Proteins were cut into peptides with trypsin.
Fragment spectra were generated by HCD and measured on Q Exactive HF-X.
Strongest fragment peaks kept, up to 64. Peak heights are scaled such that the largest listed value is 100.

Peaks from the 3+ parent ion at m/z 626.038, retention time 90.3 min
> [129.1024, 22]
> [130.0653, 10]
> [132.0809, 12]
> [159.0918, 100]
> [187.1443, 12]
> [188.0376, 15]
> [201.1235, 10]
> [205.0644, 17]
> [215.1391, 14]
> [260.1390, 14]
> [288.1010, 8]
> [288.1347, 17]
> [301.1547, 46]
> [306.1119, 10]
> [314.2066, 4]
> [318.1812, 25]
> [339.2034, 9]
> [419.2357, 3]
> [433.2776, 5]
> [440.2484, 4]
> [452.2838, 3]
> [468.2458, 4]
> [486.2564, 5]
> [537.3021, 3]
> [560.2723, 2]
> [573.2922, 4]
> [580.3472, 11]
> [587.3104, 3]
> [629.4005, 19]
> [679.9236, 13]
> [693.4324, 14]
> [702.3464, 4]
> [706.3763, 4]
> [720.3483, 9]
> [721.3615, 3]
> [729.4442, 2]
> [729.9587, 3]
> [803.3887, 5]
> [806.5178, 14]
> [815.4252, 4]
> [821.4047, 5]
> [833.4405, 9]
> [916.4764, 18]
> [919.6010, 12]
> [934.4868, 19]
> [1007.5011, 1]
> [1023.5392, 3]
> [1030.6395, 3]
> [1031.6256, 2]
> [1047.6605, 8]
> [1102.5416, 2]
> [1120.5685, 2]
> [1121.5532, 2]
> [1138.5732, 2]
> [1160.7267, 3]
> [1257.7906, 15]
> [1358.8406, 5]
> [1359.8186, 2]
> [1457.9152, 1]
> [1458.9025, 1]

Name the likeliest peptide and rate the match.
GM[Oxidation]TLVTPLQLLLFASKK, high, 99%

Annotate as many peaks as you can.
y4+ 433.28; y5+ 580.35; y6+ 693.43; y7+ 806.52; y8+ 919.60; y9+ 1047.66; y10+ 1160.73; y11+ 1257.79; y11++ 629.40; y12+ 1358.84; y12++ 679.92; y13+ 1457.92; b2+ 205.06; b3+ 306.11; y1-H2O+ 129.10; y9-NH3+ 1030.64; b3-H2O+ 288.10; internal-TLV 314.21; internal-PLQ 339.20; internal-TPLQ 440.25; internal-PLQL 452.28
Probable co-eluting peptide: LDKESFLTWL, 2+, precursor 626.33. Ions: y2+ 318.18; b4+ 486.26; b5+ 573.29; b7+ 833.44; b8+ 934.49; b9+ 1120.57; y9+ 1138.57